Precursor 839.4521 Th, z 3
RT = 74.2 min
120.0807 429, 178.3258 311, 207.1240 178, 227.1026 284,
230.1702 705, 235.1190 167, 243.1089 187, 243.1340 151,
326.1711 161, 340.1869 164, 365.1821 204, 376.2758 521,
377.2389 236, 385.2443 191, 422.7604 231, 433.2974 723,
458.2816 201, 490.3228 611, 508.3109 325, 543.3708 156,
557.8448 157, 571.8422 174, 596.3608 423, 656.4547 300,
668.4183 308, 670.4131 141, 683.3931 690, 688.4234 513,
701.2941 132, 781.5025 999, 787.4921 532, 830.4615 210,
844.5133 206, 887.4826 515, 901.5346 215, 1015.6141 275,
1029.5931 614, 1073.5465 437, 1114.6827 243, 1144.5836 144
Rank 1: (+229.16)-FLPTVGGQLETAGQ(+0.98)GFSYGK(+229.16)
Certainty: 95%
Lower-ranked matches: none found
Modifications: a TMT 6/10/11-plex tag on the N-terminus, deamidation on Q14 and a TMT 6/10/11-plex tag on K20 | Elemental formula: C110[13C]8H180N24[15N]2O34 | Monoisotopic mass: 2515.3364 Da | Intensity explained: 61% | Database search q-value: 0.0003 | Protein's organism: Mus musculus | Measured neutral mass: 2515.334 Da
Assigned peaks:
120.0807  immonium F
230.1702  intact tag
243.1089  internal-GGQ
243.1340  internal-LE
376.2758  y1
377.2389  b1
433.2974  y2
490.3228  b2
596.3608  y3
670.4131  b4-H2O
683.3931  y4
688.4234  b4
787.4921  b5
830.4615  y5
844.5133  b6
887.4826  y6
901.5346  b7
1029.5931  b8
1073.5465  y8
1144.5836  y9

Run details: Material from Mus musculus was analysed. The study asks how the natural compound Corylin delays aging in mice, using proteome, phosphoproteome and lysine acetylome profiling of quadriceps, kidney and liver from male and female mice. Young, aged, and aged Corylin-treated mice are compared, with samples multiplexed by TMT 10-plex labeling alongside a pooled reference channel. These runs are the phosphoproteome part. Recorded for this sample: strain: C57BL/6J; material: quadriceps muscle; extract: TiO2 phosphopeptide enrichment (acetyl-lysine flow-through); sex: male; mixed groups: young, aged, aged + Corylin, pooled reference. The protease used was trypsin. The measurements were made on Orbitrap Fusion Lumos.